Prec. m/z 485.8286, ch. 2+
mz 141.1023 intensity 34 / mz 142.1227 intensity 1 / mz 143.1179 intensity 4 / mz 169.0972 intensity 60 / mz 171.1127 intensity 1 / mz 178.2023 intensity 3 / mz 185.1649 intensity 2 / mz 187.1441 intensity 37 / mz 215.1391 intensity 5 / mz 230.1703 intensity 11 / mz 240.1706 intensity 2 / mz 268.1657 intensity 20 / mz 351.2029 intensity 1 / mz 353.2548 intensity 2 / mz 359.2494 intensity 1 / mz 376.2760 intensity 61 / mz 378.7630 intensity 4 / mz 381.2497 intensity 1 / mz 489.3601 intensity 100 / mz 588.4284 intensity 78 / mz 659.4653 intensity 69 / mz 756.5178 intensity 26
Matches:
  TLPAVLK(tmt) (confidence 99%)
Mods: a TMT 6/10/11-plex tag on K7 | Molecular formula: C43[13C]4H84N9[15N]O11 | Explained intensity: 98% | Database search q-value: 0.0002 | Order not shown by the fragments: T1-L2
What each peak is:
ion	m/z
y1	376.2760
y2	489.3601
y3	588.4284
y4	659.4653
y5	756.5178
y5^2	378.7630
b2	215.1391
y1-NH3	359.2494
a2	187.1441
internal-PA-CO	141.1023
internal-AV-CO	143.1179
internal-PA	169.0972
internal-AV	171.1127
internal-PAV	268.1657
internal-LPAV	381.2497
tag ion	230.1703

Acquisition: The sample originates from Mus musculus. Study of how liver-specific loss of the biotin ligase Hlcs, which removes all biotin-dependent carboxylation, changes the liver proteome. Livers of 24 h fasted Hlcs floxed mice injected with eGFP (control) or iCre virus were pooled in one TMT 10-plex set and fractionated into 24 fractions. Sample details: run type: fraction series; material: liver; genotype: Hlcs floxed; time: 24 h fasted; tmt mix: eGFP-injected control and iCre-injected Hlcs liver knockout; fraction: 2. Proteolysis was carried out with trypsin. The mass spectrometer used was Orbitrap Fusion Lumos, with HCD as the fragmentation method.